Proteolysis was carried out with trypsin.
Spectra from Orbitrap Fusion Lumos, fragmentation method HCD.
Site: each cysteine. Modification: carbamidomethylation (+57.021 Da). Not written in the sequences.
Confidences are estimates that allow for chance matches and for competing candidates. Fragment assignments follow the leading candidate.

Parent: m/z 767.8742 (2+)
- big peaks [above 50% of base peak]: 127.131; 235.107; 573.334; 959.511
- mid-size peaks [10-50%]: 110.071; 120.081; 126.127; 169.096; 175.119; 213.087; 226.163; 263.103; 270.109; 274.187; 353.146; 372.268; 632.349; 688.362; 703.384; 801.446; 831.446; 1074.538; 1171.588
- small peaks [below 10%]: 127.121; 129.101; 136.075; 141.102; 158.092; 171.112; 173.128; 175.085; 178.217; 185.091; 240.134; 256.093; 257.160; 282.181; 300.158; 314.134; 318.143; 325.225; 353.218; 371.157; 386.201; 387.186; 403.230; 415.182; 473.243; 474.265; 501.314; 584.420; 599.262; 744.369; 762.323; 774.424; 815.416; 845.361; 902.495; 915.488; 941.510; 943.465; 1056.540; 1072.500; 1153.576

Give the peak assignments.
175.119: y1 | 274.187: y2 | 403.230: y3 | 474.265: y4 | 573.334: y5 | 688.362: y6 | 801.446: y7 | 902.495: y8 | 959.511: y9 | 1074.538: y10 | 1171.588: y11 | 263.103: b2 | 158.092: y1-17 | 257.160: y2-17 | 386.201: y3-17 | 941.510: y9-18 | 1056.540: y10-18 | 1153.576: y11-18 | 235.107: a2 | 171.112: int. VA | 185.091: int. PD-28 | 213.087: int. PD | 270.109: int. PDG | 300.158: int. VAE | 314.134: int. TPD | 371.157: int. TPDG | 387.186: int. DGTI | 415.182: int. DVAE | 120.081: Imm-F

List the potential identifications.
#1 DFTPDGTIDVAEVR, probability 99%

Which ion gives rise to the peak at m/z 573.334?
m/z 573.334: y5, the last 5 residues (VAEVR), charge 1+.